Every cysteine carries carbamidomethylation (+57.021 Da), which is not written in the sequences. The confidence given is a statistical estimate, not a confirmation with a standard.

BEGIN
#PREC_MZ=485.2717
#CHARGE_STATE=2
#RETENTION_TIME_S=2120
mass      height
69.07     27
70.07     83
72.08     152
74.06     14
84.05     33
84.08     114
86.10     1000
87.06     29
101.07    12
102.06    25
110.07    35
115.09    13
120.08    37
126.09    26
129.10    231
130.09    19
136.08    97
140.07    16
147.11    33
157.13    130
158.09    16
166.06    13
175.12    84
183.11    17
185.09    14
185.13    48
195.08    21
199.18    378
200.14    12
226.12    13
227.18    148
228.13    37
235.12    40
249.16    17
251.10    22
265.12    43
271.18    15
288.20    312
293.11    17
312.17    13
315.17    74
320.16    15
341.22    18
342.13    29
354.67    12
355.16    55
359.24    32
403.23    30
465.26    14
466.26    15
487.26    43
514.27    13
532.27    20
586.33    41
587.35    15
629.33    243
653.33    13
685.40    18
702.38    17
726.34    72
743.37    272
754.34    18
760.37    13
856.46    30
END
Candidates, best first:
  IINPEDLR (firm, 99%)
Modifications: none | Chemical formula: C42H72N12O14 | Explained intensity: 66% | Bonds covered: 7 of 7 | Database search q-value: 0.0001 | Protein's organism: Gibberella zeae | Stretches of unproven order: none
Peak assignments: 70.07 is imm P, 84.05 is imm E-H2O, 86.10 is imm L/I, 87.06 is imm N, 102.06 is imm E, 158.09 is y1-NH3, 175.12 is y1, 199.18 is a2, 200.14 is internal-IN-CO, 227.18 is b2, 228.13 is internal-IN, 271.18 is y2-NH3, 288.20 is y2, 315.17 is y5++, 341.22 is b3, 342.13 is internal-PED, 403.23 is y3, 514.27 is y4-H2O, 532.27 is y4, 629.33 is y5, 726.34 is y6-NH3, 743.37 is y6, 856.46 is y7

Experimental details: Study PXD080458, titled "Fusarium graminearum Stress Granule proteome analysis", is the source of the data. The specimen is from Fusarium graminearum. The proteins were cleaved with trypsin. The measurements were made on Q Exactive.